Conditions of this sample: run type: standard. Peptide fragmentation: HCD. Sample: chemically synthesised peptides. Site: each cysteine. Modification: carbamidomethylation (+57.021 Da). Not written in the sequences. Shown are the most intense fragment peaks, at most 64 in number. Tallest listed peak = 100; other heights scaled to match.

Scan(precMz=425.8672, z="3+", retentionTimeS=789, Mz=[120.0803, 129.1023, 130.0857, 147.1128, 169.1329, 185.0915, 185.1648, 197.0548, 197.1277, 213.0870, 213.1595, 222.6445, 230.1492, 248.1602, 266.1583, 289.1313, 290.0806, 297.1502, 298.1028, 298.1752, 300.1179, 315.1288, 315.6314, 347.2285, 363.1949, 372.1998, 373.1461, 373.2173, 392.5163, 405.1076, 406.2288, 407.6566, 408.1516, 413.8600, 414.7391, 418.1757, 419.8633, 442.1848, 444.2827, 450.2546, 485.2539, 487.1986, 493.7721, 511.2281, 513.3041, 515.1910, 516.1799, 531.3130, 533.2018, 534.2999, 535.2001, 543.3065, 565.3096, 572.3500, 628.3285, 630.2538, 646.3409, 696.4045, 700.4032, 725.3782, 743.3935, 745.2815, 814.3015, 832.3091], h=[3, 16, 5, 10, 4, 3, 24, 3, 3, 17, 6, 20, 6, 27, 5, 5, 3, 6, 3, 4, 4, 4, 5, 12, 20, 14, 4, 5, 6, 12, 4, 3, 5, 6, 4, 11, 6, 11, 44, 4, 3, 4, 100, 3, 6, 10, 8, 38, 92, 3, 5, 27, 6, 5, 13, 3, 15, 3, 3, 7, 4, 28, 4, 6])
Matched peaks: 147.11 (y1 +K); 248.16 (y2 +T); 347.23 (y3 +V); 444.28 (y4 +P); 222.64 (y4++); 531.31 (y5 +S); 266.16 (y5++); 646.34 (y6 +D); 743.39 (y7 +P); 372.20 (y7++); 289.13 (b2 +KC); 418.18 (b3 +E); 533.20 (b4 +D); 630.25 (b5 +P); 315.63 (b5++); 745.28 (b6 +D); 373.15 (b6++); 832.31 (b7 +S); 129.10 (y1-H2O); 130.09 (y1-NH3); 230.15 (y2-H2O); 513.30 (y5-H2O); 628.33 (y6-H2O); 725.38 (y7-H2O); 363.19 (y7-H2O++); 515.19 (b4-H2O); 516.18 (b4-NH3); 814.30 (b7-H2O); 407.66 (b7-H2O++); 408.15 (b7-NH3++); 419.86 (prec-H2O+++); 169.13 (int PV-CO); 185.09 (int SP); 197.13 (int PV); 213.09 (int DP); 290.08 (int CE); 298.18 (int PVT); 300.12 (int PDS); 405.11 (int CED)
ID: KCEDPDSPVTK - 99%
Chemical formula: C52H86N14O21S
Mass error: -1.2 ppm
Matched intensity: 67%
Bond coverage: 9 of 10